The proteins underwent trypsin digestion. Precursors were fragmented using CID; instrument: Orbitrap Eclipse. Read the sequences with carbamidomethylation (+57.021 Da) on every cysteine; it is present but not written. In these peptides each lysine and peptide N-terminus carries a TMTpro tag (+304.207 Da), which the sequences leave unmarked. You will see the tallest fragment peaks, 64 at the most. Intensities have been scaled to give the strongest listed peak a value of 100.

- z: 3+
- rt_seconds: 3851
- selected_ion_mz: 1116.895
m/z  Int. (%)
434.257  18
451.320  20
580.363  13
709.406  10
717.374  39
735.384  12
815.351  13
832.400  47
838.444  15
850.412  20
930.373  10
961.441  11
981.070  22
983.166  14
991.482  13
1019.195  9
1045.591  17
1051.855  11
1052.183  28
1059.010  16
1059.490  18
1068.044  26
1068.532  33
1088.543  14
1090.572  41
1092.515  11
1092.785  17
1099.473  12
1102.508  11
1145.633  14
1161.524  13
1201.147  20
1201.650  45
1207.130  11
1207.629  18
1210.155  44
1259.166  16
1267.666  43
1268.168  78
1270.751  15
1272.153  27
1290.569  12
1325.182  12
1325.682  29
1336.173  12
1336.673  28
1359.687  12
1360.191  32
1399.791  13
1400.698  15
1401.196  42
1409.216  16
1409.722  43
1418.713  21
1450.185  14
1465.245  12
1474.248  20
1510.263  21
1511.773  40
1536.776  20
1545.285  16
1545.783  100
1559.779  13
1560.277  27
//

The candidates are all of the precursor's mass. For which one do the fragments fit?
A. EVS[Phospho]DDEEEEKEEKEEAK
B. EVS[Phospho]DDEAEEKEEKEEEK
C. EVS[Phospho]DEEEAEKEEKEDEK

B, which is EVS[Phospho]DDEAEEKEEKEEEK.

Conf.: 0.99
Marked peaks: y13++ M+1 at 1268.168 | b5-H3PO4+ at 832.400 | y12-NH3++ at 1201.650 | y12++ at 1210.155 | y13++ at 1267.666 | y16-H3PO4++ M+1 at 1409.722 | b16-H3PO4++ M+1 at 1401.196 | b4-H3PO4+ at 717.374 | y15-H3PO4++ M+1 at 1360.191 | y14++ M+1 at 1325.682 | b15-H3PO4++ M+1 at 1336.673 | y8++ at 981.070 | y1+ at 451.320 | y12-H2O++ at 1201.147 | b13-H3PO4++ M+1 at 1207.629 | b1+ at 434.257 | y9++ at 1045.591 | y13-NH3++ at 1259.166 | y16-H3PO4++ at 1409.216 | y4+ at 838.444 | y5+ at 1270.751 | b16-H3PO4++ at 1400.698 | y11++ at 1145.633 | b4+ at 815.351 | b8-H3PO4+ at 1161.524 | y6+ at 1399.791 | y2+ at 580.363 | b9-H3PO4+ at 1290.569 | b15-H3PO4++ at 1336.173 | y14++ at 1325.182 | y15-H3PO4++ at 1359.687 | b13-H3PO4++ at 1207.130 | b6-H3PO4+ at 961.441 | y3+ at 709.406 | b5+ at 930.373